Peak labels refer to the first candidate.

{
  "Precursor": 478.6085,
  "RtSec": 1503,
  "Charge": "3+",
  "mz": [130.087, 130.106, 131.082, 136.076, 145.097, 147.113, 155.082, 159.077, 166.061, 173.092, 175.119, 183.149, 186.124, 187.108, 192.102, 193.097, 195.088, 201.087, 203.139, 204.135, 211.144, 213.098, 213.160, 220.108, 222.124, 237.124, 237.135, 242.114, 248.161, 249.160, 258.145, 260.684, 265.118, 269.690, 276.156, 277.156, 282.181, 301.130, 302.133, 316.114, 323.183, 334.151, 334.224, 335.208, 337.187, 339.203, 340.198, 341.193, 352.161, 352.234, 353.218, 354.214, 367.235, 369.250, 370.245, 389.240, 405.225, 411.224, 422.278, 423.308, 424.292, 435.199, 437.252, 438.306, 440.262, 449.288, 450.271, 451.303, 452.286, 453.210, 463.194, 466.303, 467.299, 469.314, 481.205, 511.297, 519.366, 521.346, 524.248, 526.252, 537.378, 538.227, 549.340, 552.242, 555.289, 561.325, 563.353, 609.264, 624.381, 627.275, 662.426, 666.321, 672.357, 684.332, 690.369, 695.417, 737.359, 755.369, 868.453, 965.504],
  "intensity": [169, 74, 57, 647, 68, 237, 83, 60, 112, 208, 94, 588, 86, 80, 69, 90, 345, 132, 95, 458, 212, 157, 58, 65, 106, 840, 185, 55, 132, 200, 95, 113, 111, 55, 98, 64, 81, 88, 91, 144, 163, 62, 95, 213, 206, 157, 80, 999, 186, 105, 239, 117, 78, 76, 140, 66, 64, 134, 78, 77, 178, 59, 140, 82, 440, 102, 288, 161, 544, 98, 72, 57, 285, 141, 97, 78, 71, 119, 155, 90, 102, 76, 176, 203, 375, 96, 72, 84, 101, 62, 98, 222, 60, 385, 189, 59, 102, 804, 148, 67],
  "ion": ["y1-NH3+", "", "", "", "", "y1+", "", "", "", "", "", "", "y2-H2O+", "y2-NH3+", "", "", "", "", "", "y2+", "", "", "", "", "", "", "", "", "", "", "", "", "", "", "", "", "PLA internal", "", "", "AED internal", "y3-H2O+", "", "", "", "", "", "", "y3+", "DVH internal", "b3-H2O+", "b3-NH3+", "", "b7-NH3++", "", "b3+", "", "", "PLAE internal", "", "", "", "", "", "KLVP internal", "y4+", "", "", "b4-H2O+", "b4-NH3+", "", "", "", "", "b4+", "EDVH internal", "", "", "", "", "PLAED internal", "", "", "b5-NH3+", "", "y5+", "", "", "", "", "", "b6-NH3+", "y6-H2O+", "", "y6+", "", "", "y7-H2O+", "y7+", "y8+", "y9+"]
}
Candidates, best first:
1. QKLVPLAEDVHGK 99%
Mods: none; Elemental formula: C64H108N18O19; Theoretical neutral mass: 1432.8038 Da; Matched intensity: 43%; Backbone bonds with an ion: 10 of 12; Species: Equus caballus; Residues whose order the peaks leave open: Q1-L3

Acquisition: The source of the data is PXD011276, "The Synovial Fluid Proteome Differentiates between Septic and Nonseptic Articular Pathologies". The sample comes from Equus caballus. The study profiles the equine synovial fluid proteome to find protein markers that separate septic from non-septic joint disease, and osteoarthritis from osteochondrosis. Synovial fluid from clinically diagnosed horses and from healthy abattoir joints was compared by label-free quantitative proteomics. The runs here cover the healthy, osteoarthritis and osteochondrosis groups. The sample: material: synovial fluid; health: osteochondrosis; extract: ProteoMiner low-abundance protein enrichment, on-bead tryptic digest. Protein digestion was performed with trypsin. Run on Q Exactive.